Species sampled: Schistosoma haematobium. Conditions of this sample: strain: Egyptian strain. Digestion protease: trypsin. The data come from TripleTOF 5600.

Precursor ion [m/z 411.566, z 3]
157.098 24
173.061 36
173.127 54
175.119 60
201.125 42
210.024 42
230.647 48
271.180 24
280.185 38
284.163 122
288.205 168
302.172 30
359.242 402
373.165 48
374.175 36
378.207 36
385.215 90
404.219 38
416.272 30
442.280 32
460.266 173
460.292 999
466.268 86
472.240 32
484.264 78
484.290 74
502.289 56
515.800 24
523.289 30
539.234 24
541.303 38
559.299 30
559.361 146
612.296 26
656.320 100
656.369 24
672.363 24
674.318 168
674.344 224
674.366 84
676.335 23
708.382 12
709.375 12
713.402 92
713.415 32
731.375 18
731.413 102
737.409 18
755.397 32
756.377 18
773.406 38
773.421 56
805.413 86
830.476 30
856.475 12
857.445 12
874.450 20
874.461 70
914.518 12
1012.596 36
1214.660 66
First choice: TTVTVGDVTAIR
ID confidence: 0.99
Elemental formula: C52H93N15O19
Share of listed intensity explained: 68%
Bonds covered: 10 of 11
Source protein: Fatty acid-binding protein (FABP7, A5A6F5)
Location: 116-127
Protein's organism: Schistosoma haematobium
Order not shown by the fragments: none
Assigned peaks: {"internal VG": 157.10, "y1": 175.12, "internal TV": 201.13, "y4^2+": 230.65, "y2-NH3": 271.18, "y5^2+": 280.19, "b3-H2O": 284.16, "y2": 288.21, "b3": 302.17, "y3": 359.24, "b4-H2O": 385.22, "y4-H2O": 442.28, "y4": 460.29, "y9^2+": 466.27, "b5": 502.29, "y10^2+": 515.80, "b6-H2O": 541.30, "b6": 559.30, "y5": 559.36, "b7-H2O": 656.32, "y6-H2O": 656.37, "b7": 674.34, "y7-H2O": 713.40, "y7": 731.41, "b8-H2O": 755.40, "b8": 773.41, "y8": 830.48, "b9": 874.45, "y10-H2O": 1012.60}